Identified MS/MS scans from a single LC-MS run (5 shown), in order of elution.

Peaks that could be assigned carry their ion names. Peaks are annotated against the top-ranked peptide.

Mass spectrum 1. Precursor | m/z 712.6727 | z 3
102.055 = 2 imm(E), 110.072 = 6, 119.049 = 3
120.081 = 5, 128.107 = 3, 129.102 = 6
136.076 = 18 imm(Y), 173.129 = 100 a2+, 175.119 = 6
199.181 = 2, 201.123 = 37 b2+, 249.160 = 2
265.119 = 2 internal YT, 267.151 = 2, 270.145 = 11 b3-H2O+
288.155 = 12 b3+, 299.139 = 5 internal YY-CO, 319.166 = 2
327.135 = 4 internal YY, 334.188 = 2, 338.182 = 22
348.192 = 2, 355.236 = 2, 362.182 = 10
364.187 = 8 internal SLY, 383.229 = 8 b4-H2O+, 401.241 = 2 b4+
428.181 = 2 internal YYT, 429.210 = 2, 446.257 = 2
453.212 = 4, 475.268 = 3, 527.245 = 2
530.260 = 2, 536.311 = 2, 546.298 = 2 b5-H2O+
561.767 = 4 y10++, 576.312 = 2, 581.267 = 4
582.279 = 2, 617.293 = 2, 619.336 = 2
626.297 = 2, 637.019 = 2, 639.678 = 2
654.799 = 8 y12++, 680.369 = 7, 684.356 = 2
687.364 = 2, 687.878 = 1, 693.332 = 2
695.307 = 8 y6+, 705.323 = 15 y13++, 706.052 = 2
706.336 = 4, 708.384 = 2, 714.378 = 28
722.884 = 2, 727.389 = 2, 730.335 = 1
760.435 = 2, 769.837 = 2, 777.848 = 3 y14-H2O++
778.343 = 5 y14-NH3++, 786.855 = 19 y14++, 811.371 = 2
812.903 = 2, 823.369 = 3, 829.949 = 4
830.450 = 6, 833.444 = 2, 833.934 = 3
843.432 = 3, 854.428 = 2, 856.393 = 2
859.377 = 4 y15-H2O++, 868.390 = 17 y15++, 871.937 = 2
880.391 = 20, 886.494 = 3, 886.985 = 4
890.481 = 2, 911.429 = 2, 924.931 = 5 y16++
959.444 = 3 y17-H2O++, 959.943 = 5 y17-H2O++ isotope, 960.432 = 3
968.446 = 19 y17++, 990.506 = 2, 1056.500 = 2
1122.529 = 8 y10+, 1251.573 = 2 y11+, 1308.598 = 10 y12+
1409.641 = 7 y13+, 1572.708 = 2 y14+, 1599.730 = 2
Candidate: SISLYYTGEKGQNQDYRGG
Confidence: 98%
Share of listed intensity explained: 60%
Bonds covered: 9 of 18
Protein: Nucleolin (NCL, P19338)
Location: 458-476
Precursor neutral mass: 2134.996 Da
Stretches of unproven order: S1-I2, K10-N13, Q14-G19

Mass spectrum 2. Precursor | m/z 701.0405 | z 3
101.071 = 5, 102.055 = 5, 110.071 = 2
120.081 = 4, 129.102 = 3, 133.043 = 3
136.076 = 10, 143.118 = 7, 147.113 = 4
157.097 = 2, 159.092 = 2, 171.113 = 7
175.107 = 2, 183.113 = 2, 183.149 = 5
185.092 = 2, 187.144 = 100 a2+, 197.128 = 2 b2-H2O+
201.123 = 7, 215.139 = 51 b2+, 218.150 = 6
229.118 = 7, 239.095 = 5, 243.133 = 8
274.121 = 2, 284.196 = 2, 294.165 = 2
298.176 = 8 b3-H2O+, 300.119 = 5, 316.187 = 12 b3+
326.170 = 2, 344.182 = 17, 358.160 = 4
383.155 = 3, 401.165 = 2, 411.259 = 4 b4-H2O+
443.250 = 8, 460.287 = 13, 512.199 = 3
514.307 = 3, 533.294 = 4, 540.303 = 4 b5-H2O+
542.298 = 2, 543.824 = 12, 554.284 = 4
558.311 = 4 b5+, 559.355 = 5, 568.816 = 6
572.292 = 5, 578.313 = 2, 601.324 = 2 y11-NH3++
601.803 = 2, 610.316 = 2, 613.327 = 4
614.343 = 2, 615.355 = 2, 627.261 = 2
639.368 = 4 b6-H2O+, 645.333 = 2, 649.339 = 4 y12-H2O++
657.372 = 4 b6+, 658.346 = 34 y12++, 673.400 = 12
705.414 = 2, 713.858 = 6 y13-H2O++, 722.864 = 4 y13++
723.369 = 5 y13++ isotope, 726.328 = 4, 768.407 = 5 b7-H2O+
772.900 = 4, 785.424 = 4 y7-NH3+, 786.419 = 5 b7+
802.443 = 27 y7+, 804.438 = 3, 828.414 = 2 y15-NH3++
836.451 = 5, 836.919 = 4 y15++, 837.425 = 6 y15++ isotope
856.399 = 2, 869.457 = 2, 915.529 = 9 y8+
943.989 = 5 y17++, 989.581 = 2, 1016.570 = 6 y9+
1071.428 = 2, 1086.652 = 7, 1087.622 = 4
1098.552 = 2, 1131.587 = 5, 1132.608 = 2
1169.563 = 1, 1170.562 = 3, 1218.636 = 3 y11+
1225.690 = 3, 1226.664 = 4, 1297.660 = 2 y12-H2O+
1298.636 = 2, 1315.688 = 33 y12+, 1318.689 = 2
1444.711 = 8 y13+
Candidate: TITLEVEPSDTIEN[+0.9840]VKAKI
Confidence: 90%
Share of listed intensity explained: 56%
Bonds covered: 10 of 18
Precursor neutral mass: 2100.100 Da
Stretches of unproven order: T1-I2, S9-D10, E13-I19

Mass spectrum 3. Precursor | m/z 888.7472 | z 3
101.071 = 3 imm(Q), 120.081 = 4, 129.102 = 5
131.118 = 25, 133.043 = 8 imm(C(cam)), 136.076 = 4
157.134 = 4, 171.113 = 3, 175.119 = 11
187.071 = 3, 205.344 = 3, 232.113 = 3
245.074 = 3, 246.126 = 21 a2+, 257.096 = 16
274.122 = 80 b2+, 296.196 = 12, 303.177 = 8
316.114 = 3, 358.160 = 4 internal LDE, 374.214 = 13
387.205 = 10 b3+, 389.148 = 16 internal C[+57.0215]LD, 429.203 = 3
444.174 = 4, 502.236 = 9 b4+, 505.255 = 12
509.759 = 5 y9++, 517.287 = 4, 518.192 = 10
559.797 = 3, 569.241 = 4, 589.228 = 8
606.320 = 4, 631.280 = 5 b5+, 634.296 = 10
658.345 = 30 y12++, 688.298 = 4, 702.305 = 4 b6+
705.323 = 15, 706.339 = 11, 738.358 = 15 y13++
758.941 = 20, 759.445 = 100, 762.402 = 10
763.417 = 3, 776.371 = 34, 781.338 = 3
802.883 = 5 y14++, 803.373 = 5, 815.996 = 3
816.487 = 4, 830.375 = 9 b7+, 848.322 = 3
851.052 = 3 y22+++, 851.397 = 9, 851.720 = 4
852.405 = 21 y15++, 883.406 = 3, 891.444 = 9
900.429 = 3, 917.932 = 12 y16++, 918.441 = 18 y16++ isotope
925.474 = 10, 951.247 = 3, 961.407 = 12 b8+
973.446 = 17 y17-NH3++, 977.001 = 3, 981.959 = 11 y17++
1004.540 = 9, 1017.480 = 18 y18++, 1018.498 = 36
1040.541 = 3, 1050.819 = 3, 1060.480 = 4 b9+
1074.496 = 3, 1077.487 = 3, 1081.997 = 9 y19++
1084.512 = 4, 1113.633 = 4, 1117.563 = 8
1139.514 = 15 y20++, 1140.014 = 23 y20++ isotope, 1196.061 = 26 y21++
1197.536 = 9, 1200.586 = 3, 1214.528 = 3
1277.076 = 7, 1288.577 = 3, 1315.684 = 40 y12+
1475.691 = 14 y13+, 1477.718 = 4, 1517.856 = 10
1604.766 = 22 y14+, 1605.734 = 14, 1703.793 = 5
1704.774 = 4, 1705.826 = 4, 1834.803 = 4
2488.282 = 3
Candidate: IC[+57.0215]LDEAQMVEC[+57.0215]PTVKAAEMAQ[+0.9840]RL
Confidence: 90%
Share of listed intensity explained: 45%
Bonds covered: 12 of 22
Protein: E3 ubiquitin-protein ligase SHPRH (SHPRH, Q149N8)
Location: 816-838
Precursor neutral mass: 2663.220 Da
Stretches of unproven order: P12-V14, K15-L23

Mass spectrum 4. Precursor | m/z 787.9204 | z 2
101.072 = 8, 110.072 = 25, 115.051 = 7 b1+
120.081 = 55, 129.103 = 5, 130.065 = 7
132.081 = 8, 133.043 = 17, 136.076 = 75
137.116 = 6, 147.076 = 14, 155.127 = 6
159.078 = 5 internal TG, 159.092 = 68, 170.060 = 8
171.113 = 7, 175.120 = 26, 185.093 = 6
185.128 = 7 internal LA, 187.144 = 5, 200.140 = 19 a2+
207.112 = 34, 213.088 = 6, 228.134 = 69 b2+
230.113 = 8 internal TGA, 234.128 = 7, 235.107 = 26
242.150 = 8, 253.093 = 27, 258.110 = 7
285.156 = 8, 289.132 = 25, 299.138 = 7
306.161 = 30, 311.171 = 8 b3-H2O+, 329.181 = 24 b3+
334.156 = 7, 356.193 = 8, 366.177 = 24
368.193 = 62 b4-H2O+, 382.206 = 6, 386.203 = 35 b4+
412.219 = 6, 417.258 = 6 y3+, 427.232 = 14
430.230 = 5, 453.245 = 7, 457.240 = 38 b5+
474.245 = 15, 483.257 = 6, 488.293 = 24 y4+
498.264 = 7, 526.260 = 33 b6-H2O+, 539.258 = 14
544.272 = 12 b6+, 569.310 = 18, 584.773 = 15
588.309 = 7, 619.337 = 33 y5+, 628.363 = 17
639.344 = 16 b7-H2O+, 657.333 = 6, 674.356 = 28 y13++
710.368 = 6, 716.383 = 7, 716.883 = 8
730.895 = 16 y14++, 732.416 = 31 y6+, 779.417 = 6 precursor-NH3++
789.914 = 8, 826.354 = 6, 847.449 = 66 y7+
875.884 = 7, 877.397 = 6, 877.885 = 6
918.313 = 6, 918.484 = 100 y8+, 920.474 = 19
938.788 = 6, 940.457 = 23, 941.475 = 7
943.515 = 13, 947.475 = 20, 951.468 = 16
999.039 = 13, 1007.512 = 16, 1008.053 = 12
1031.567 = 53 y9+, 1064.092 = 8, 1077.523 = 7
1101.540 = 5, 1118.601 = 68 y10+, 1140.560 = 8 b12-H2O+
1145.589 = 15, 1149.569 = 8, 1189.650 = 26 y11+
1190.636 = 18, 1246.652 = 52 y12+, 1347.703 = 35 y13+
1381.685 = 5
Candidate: [+43.0058]-AITGASLADIMAKRN
Confidence: 99%
Share of listed intensity explained: 48%
Bonds covered: 12 of 14
Protein: Large ribosomal subunit protein eL24 (RPL24, P83731)
Location: 81-95
Precursor neutral mass: 1573.826 Da
Stretches of unproven order: K13-N15

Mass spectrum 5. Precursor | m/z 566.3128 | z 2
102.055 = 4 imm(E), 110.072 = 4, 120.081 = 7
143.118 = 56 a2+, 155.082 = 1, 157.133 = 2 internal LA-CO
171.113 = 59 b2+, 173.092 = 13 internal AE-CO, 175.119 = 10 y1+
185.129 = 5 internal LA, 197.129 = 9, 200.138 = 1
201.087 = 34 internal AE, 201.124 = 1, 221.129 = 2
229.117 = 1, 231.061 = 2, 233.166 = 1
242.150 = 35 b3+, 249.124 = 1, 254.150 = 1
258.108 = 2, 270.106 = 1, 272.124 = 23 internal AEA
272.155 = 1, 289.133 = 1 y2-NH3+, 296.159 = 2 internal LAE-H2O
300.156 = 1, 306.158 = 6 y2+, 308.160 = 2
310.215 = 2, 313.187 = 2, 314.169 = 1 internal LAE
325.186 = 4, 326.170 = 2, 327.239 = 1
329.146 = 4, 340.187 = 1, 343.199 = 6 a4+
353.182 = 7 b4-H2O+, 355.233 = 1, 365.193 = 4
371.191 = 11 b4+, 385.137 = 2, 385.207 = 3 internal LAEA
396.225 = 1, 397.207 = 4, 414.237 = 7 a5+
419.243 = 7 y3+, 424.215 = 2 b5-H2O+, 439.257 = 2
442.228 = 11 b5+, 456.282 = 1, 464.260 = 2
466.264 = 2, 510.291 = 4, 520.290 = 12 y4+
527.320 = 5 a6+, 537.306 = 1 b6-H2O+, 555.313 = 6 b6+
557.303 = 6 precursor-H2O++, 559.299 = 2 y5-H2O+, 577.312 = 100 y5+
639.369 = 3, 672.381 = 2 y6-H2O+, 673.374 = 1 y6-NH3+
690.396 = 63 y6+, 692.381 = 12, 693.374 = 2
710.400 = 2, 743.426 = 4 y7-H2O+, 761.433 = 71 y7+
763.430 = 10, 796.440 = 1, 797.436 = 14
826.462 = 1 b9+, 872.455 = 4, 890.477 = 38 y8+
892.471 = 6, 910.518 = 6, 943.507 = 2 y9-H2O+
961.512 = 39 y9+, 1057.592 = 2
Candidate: GLAEALGTLMR
Confidence: 99%
Share of listed intensity explained: 83%
Bonds covered: 9 of 10
Protein: D-3-phosphoglycerate dehydrogenase (PHGDH, O43175)
Location: 334-344
Precursor neutral mass: 1130.611 Da
Stretches of unproven order: G1-L2

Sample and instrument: This sample is of Homo sapiens origin. Recorded for this sample: strain: Jurkat; extract: K-GG peptide immunoprecipitation; method: SILAC triple labelling (light/medium/heavy), basic reversed-phase fractionation; fraction: basic reversed-phase fraction 7. Fragmentation was carried out by HCD.